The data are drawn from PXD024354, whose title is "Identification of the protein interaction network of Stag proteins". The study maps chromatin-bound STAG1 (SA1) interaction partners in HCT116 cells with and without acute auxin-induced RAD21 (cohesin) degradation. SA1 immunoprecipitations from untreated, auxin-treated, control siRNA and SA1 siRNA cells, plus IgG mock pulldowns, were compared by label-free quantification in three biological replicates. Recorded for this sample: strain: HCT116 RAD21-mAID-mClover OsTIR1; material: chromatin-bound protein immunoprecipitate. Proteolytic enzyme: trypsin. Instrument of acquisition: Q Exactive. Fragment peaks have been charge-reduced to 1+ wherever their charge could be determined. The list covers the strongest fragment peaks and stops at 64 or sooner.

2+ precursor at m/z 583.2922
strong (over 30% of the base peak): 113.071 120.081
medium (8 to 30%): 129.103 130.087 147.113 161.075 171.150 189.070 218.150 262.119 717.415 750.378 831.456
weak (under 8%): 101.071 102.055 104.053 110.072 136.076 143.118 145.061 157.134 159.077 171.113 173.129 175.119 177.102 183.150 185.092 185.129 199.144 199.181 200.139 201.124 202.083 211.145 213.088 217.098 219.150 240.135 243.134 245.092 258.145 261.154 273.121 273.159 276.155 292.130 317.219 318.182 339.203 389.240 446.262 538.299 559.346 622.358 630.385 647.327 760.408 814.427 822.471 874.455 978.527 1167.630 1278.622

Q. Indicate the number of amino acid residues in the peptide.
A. Residue count: 10.

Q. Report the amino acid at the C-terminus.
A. That is lysine (K).

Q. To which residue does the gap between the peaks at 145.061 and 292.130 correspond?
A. Difference 147.069, in line with phenylalanine (F) (residue mass 147.068).

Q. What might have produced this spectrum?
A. SGFNLEELEK (0.99)

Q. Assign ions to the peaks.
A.
F immonium: 120.081
y1-H2O: 129.103
y1: 147.113
y1-NH3: 130.087
y6: 760.408
y7: 874.455
y2-H2O: 258.145
b3: 292.130
y5: 647.327
y2: 276.155
b2: 145.061
E immonium: 102.055
y3: 389.240

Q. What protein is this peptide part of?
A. Guanine nucleotide-binding protein-like 3 (GNL3, Q9BVP2), residues 425 to 434.

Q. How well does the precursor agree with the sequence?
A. theoretical_mz=583.2904; error=+3.1 ppm.